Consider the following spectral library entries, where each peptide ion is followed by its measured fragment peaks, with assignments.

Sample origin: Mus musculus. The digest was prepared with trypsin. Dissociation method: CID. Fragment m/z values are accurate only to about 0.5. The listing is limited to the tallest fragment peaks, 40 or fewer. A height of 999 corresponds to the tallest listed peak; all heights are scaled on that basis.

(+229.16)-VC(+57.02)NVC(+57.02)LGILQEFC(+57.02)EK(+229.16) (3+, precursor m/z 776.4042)
"376.1","203" <y(1)>
"505.2","141" <y(2)>
"516.8","123" <b(7)++>
"535.2","70" <y(6)++>
"544.0","70"
"572.9","293" <b(8)++>
"573.8","148"
"591.7","98" <y(7)++>
"620.1","91"
"629.8","357" <b(9)++>
"665.1","239" <y(3)>
"681.3","121"
"711.0","75"
"728.4","69"
"730.3","93"
"732.8","111"
"735.4","203"
"741.2","538"
"749.7","143"
"754.8","76"
"757.6","88"
"758.4","999" <b(11)++>
"761.9","149"
"763.4","83"
"764.3","74"
"767.0","108"
"767.8","68"
"770.3","109" <precursor-H2O+++>
"800.5","97"
"812.1","319" <y(4)>
"813.0","73" <y(4) isotope>
"831.7","370" <b(12)++>
"854.5","72"
"911.9","105" <b(13)++>
"941.3","128" <y(5)>
"948.1","69"
"976.3","170" <b(14)++>
"1069.3","141" <y(6)>
"1145.2","191" <b(8)>
"1258.5","115" <b(9)>
Chance of being right: 99%